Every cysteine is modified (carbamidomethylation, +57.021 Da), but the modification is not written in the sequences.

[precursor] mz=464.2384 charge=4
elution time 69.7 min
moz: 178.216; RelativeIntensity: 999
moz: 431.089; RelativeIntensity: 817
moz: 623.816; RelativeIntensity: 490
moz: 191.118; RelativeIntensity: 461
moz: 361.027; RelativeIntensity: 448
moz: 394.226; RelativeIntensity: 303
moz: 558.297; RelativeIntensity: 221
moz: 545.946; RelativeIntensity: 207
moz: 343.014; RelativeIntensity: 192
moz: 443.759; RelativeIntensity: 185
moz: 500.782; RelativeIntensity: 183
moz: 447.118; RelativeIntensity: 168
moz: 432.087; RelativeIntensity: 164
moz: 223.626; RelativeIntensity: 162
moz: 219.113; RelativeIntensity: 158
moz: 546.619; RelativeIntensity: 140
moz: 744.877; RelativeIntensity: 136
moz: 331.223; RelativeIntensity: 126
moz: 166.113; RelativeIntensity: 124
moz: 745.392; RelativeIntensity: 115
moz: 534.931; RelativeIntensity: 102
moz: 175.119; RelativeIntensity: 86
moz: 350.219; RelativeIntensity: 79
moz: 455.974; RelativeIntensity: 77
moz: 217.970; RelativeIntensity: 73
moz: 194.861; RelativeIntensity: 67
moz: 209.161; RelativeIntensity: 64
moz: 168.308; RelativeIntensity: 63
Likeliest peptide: AFFK[GG]MDNVLIDDRR
Match confidence: 99%
PTMs: a diglycine remnant of ubiquitin on K4; Molecular formula: C81H128N24O24S; Protein: Peptidyl-prolyl cis-trans isomerase-like 4 (PPIL4, Q8WUA2); Precursor neutral mass: 1852.924 Da; Stretches of unproven order: A1-F2, L9-D11
Labelled peaks:
y1 175.119
y2 331.223
y2²⁺ 166.113
y3²⁺ 223.626
y6²⁺ 394.226
y7²⁺ 443.759
y8²⁺ 500.782
y9²⁺ 558.297
y10²⁺ 623.816
y11²⁺ 744.877
y12³⁺ 545.946
b2 219.113
a2 191.118

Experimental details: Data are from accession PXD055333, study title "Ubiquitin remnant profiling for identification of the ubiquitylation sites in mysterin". The sample was prepared from Homo sapiens. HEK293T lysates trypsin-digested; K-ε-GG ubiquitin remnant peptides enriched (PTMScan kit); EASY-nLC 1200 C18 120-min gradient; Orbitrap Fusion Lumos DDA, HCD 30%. The sample: strain: HEK293T; material: cells; extract: K-ε-GG ubiquitin remnant peptide enrichment. Enzyme: trypsin. How were the spectra acquired? On Orbitrap Fusion Lumos, using HCD.